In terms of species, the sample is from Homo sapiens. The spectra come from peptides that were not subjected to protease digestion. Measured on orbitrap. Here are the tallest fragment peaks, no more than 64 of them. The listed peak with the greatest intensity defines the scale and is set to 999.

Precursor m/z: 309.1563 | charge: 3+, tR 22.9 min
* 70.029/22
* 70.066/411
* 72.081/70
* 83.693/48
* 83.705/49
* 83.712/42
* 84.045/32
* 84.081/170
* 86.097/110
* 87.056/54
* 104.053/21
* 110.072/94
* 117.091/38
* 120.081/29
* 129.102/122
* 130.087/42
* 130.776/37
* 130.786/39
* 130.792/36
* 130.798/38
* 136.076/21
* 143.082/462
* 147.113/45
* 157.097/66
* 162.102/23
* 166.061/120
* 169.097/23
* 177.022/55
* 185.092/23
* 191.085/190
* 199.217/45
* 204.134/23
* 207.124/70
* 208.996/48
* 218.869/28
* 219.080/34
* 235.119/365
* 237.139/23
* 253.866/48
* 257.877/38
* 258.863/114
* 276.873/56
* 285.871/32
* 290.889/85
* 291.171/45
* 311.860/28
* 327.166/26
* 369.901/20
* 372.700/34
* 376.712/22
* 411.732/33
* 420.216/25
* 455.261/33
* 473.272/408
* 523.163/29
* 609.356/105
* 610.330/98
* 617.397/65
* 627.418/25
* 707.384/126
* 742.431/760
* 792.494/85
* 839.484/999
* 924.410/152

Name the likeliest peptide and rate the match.
SMPHPATGK [confident, 99%]

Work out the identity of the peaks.
y1 147.113; y2 204.134; y5 473.272; y5++ 237.139; y6 610.330; y7 707.384; b2 219.080; y1-H2O 129.102; y1-NH3 130.087; y5-H2O 455.261; a2 191.085; internal-PATG 327.166; P immonium 70.066; K-NH3 immonium 84.081; M immonium 104.053; H immonium 110.072

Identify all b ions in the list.
b2.

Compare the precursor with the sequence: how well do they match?
m/z calculated: 309.1569. Resulting error: -1.8 ppm.